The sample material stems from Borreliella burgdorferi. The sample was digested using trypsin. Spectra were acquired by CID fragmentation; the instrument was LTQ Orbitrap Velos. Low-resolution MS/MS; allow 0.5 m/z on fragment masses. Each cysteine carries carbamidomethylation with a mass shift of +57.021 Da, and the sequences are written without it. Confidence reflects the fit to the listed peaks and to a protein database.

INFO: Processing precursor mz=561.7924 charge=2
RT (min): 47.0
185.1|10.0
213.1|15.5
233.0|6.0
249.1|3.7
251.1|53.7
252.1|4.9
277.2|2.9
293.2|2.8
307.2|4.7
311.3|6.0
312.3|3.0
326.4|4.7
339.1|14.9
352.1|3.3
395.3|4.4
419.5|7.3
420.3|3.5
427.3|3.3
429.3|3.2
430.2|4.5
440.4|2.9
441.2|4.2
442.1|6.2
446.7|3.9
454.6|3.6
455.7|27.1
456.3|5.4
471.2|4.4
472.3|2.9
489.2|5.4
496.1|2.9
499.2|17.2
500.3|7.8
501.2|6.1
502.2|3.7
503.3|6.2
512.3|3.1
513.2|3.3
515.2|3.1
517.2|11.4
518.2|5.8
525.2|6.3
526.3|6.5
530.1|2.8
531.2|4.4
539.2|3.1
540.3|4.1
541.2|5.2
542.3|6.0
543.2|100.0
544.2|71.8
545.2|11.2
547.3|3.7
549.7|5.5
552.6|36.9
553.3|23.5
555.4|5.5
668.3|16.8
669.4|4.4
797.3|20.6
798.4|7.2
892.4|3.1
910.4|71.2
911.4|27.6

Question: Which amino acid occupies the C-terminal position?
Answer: Arginine, written R.

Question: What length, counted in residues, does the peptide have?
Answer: A total of 10 residues.

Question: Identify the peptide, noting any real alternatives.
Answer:
1. VILEDGTYGR, 99%

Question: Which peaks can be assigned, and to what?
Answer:
a2	185.1
b2	213.1
y3	395.3
a4	427.3
y8^2	455.7
parent-H2O^2	552.6
y5	553.3
y6	668.3
y6 iso1	669.4
y7	797.3
y7 iso1	798.4
y8-H2O	892.4
y8	910.4
y8 iso1	911.4

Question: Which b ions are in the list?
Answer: b2.

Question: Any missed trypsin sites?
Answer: None present.